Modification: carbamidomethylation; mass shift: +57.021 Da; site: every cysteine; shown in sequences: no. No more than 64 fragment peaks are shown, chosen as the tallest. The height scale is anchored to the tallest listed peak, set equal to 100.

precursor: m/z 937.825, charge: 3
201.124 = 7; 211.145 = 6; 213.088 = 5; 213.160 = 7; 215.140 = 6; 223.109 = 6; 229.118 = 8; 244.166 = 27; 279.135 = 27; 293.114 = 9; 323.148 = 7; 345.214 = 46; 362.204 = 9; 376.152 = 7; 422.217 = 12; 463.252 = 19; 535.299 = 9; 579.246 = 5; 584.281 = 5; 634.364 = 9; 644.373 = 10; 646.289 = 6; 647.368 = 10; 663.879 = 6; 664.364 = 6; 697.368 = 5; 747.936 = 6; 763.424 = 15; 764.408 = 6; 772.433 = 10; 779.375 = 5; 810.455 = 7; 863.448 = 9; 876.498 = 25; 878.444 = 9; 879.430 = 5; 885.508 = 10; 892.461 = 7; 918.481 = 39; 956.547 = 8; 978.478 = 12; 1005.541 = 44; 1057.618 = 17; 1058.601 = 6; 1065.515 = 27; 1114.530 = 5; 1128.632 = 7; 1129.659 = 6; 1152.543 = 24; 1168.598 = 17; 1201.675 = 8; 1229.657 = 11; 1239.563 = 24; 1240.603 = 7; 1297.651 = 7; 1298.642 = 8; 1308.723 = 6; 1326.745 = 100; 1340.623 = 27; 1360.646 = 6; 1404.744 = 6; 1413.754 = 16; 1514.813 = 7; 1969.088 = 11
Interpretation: GQHVIVEIEYETSPTATALQWLTPK
Reliability: confident
Modifications: none; Chemical formula: C128H199N31O40; Calculated mass: 2810.4491 Da; Explained intensity: 53%; Backbone bonds with an ion: 19 of 24; Protein match: Leukotriene A(4) hydrolase (lta4h, Q6NUX4); Position in protein: 97-121; Observed mass: 2810.453 Da; Residues whose order the peaks leave open: G1-H3, P14-T15, W21-L22, P24-K25
Assigned peaks:
201.124,internal-VE-CO
213.160,internal-VI
215.140,internal-LT
229.118,internal-VE
244.166,y2
293.114,internal-EY
323.148,b3
345.214,y3
422.217,b4
535.299,b5
634.364,b6
644.373,y5
663.879,y12²⁺
763.424,b7
772.433,y6
876.498,b8
885.508,y7
956.547,y8
1005.541,b9
1057.618,y9
1128.632,y10
1168.598,b10
1297.651,b11
1308.723,y12-H2O
1326.745,y12
1413.754,y13
1514.813,y14

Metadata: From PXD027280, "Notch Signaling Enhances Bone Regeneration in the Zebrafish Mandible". The sample originates from Danio rerio. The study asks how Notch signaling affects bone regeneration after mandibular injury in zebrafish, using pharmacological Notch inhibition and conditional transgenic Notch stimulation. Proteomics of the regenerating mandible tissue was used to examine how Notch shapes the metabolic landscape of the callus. Recorded for this sample: material: regenerating mandible tissue. Digestion enzyme: trypsin. Mass spectrometer used: Q Exactive HF. Fragment peaks have been charge-reduced to 1+ wherever their charge could be determined.